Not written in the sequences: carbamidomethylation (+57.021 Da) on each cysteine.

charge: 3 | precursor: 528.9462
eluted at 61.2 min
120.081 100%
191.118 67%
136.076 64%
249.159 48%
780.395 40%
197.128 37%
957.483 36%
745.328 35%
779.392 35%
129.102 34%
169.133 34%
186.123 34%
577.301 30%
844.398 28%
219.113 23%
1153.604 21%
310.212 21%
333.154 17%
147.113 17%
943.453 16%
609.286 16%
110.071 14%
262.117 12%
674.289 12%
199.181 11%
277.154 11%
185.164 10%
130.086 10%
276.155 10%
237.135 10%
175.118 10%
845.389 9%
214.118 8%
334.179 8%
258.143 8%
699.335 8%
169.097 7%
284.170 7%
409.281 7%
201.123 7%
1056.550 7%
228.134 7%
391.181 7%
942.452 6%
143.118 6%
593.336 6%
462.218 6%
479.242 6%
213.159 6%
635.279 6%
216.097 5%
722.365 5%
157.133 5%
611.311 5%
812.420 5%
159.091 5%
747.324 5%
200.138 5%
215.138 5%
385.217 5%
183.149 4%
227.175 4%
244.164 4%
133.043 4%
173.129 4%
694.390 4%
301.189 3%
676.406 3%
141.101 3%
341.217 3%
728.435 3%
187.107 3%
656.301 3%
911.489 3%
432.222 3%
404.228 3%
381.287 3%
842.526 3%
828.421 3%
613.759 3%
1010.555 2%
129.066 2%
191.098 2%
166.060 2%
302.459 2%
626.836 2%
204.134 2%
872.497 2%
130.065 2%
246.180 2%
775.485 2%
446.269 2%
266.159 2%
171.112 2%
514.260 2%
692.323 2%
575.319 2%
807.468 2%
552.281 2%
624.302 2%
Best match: AFNVPVLVACETHK [firm, 99%]
Monoisotopic mass: 1583.8130 Da
Error: +2.4 ppm
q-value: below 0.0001
Observed mass: 1583.817 Da
Residues whose order the peaks leave open: A1-F2
Peak identities: 147.113 y1; 284.170 y2; 385.217 y3; 514.260 y4; 674.289 y5; 745.328 y6; 844.398 y7; 957.483 y8; 479.242 y8 2+; 1056.550 y9; 1153.604 y10; 577.301 y10 2+; 626.836 y11 2+; 219.113 b2; 333.154 b3; 432.222 b4; 129.102 y1-H2O; 130.086 y1-NH3; 266.159 y2-H2O; 611.311 b6-NH3; 191.118 a2; 404.228 a4; 310.212 internal-PVL; 409.281 internal-VPVL; 110.071 immonium H; 120.081 immonium F; 133.043 immonium C(cam)
Probable co-eluting peptide: LYGIFADEK [z=2] - 276.155 y2; 277.154 b2; 391.181 y3; 462.218 y4; 609.286 y5; 722.365 y6; 779.392 y7; 942.452 y8

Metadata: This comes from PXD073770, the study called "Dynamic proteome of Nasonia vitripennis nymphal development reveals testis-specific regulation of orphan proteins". The sample was prepared from Nasonia vitripennis. Enzymatic digestion was performed using trypsin. The instrument was Q Exactive HF.